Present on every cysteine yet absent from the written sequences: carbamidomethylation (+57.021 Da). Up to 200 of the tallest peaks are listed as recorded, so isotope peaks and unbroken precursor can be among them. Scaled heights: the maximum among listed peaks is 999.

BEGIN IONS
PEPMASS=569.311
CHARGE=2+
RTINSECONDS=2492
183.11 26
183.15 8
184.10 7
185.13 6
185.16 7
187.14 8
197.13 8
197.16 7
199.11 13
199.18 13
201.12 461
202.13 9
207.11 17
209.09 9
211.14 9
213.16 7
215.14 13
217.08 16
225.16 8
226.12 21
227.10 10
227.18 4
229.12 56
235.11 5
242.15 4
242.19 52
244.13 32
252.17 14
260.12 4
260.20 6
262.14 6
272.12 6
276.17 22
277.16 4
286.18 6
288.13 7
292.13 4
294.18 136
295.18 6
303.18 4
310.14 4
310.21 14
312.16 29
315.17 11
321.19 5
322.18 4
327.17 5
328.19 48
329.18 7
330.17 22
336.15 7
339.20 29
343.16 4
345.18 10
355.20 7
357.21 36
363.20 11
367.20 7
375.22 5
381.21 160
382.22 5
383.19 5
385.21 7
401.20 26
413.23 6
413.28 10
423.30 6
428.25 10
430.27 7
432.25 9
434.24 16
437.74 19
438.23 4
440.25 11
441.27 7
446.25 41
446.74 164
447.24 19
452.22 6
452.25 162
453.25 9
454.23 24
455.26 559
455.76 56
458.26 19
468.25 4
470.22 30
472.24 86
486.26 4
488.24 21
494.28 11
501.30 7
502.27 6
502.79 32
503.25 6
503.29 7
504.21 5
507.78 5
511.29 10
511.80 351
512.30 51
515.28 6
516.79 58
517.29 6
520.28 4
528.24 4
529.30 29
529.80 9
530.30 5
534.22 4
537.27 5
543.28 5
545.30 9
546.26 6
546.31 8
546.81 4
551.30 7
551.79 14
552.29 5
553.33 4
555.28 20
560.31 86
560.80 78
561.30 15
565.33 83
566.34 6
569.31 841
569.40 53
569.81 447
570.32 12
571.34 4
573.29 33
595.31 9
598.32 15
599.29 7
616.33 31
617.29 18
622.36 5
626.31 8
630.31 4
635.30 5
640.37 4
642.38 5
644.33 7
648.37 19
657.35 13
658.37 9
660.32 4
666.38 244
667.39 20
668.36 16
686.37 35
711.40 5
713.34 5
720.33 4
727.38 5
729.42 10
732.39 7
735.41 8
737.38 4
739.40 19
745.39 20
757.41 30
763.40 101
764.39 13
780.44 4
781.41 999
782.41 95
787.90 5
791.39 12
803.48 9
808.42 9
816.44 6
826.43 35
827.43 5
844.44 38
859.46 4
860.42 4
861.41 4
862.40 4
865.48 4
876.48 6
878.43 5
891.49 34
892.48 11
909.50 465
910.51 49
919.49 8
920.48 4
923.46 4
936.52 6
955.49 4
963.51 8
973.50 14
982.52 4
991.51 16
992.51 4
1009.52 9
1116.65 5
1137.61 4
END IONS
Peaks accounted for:
294.18: y2
381.21: y3
452.25: y4
565.33: y5
666.38: y6
781.41: y7
909.50: y8
455.26: y8(2+)
511.80: y9(2+)
229.12: b2
357.21: b3
472.24: b4
573.29: b5
686.37: b6
757.41: b7
844.44: b8
991.51: b9
276.17: y2-18
277.16: y2-17
363.20: y3-18
434.24: y4-18
648.37: y6-18
763.40: y7-18
764.39: y7-17
891.49: y8-18
892.48: y8-17
446.25: y8-18(2+)
446.74: y8-17(2+)
502.79: y9-18(2+)
339.20: b3-18
454.23: b4-18
555.28: b5-18
668.36: b6-18
739.40: b7-18
826.43: b8-18
973.50: b9-18
201.12: a2
729.42: a7
816.44: a8
963.51: a9
560.31: p-18(2+)
560.80: p-17(2+)
569.31: p(2+)
1137.61: p
185.13: int IA
187.14: int TI-28
197.13: int TI-18
207.11: int SF-28
215.14: int TI
217.08: int DT
235.11: int SF
242.19: int LK
244.13: int KD
286.18: int TIA
312.16: int DTI-18
327.17: int KDT-18
330.17: int DTI
345.18: int KDT
401.20: int DTIA
458.26: int LKDT
202.13: a2 isotope
295.18: y2 isotope
382.22: y3 isotope
447.24: y8-17(2+) isotope
453.25: y4 isotope
455.76: y8(2+) isotope
503.29: y9-18(2+) isotope
512.30: y9(2+) isotope
561.30: p-17(2+) isotope
566.34: y5 isotope
569.81: p(2+) isotope
570.32: p(2+) 2nd isotope
667.39: y6 isotope
782.41: y7 isotope
827.43: b8-18 isotope
910.51: y8 isotope
992.51: b9 isotope
First choice: DLKDTIASFK (confidence 0.99)
Modifications: none
Chemical formula: C51H84N12O17
Backbone bonds with an ion: 9 of 9
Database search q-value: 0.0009
Source protein: ATP synthase subunit beta (CTHT_0006240, G0RYC9)
Position in protein: 475-484
Protein's organism: Chaetomium thermophilum
Precursor neutral mass: 1136.607 Da
Termini: one end was not made by the enzyme
Residues whose order the peaks leave open: none

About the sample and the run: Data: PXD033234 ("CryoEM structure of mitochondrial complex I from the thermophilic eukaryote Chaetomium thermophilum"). This one is from Thermochaetoides thermophila. The sample: material: purified mitochondrial complex I. The proteins underwent trypsin digestion. Tandem mass spectra were obtained on Orbitrap Fusion Lumos by means of HCD fragmentation.